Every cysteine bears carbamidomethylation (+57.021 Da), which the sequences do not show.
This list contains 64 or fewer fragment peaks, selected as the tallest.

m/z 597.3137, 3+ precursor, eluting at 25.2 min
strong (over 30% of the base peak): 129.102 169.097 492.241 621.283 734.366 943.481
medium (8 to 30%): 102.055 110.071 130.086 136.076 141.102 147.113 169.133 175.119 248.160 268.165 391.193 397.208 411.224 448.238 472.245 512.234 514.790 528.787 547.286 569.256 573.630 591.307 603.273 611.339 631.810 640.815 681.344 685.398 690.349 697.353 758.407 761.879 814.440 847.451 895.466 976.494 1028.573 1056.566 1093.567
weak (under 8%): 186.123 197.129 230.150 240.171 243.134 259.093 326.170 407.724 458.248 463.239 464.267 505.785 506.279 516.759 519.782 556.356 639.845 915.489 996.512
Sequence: SRKLAEQ(deam)ELIETSER
Probability: 99%
Theoretical neutral mass: 1788.9218 Da
Precursor error: -1.4 ppm
Matched intensity: 48%
Cleavages seen: 9 of 14
Neutral mass: 1788.919 Da
Peak labels:
  102.06 imm. E
  175.12 y1
  243.13 internal EL
  259.09 internal EQ(deam)
  391.19 y3
  407.72 b7 2+
  463.24 b8-H2O 2+
  472.25 b8 2+
  492.24 y4
  519.78 b9-H2O 2+
  528.79 b9 2+
  556.36 b5
  591.31 prec-H2O 3+
  603.27 y5-H2O
  621.28 y5
  685.40 b6
  734.37 y6
  814.44 b7
  847.45 y7
  895.47 prec 2+
  915.49 a8
  943.48 b8
  976.49 y8
  1028.57 a9
  1056.57 b9

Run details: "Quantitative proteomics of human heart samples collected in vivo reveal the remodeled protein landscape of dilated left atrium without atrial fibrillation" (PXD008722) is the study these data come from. This sample is of Homo sapiens origin. The sample: material: right atrium biopsy; clinical group: mitral valve regurgitation; fraction: 10. Enzyme used for proteolysis: trypsin. Mass spectrometer Q Exactive, fragmentation HCD.